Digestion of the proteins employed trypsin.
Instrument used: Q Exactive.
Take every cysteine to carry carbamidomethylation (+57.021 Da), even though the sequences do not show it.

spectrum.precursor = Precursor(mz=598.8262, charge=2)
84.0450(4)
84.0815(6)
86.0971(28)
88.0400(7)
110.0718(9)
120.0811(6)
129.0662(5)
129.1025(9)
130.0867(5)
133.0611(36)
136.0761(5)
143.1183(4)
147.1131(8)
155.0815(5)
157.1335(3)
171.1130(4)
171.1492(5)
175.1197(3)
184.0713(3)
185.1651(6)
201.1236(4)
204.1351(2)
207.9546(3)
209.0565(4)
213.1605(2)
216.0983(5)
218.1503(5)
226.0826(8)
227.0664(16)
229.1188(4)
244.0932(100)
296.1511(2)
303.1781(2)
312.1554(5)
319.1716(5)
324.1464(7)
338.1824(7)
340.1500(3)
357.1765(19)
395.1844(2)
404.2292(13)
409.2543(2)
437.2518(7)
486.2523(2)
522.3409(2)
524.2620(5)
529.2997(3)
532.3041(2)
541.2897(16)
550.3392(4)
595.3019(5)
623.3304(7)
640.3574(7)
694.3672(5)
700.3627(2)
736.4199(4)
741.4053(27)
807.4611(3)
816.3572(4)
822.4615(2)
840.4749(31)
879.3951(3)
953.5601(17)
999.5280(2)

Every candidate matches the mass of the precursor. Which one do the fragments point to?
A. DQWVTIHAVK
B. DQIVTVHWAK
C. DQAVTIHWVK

Which one? B, DQIVTVHWAK. Series b and y, matched ions: 3 for A, 10 for B and 3 for C.

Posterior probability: 99%
Interpreted peaks:
mz,ion
244.0932,b(2)
840.4749,y(7)
86.0971,immonium L/I
741.4053,y(6)
357.1765,b(3)
953.5601,y(8)
227.0664,b(2)-NH3
541.2897,y(4)
404.2292,y(3)
110.0718,immonium H
129.1025,y(1)-H2O
147.1131,y(1)
226.0826,b(2)-H2O
338.1824,int TVH
324.1464,int HW
88.0400,a(1)
640.3574,y(5)
623.3304,y(5)-NH3
437.2518,int VTVH
84.0815,immonium K-NH3
185.1651,int IV-CO
216.0983,a(2)
524.2620,y(4)-NH3
218.1503,y(2)
130.0867,y(1)-NH3
84.0450,immonium Q-NH3
201.1236,y(2)-NH3
340.1500,b(3)-NH3
296.1511,int HW-CO
213.1605,int IV
395.1844,int HWA
532.3041,y(9)-H2O^2+
822.4615,y(7)-H2O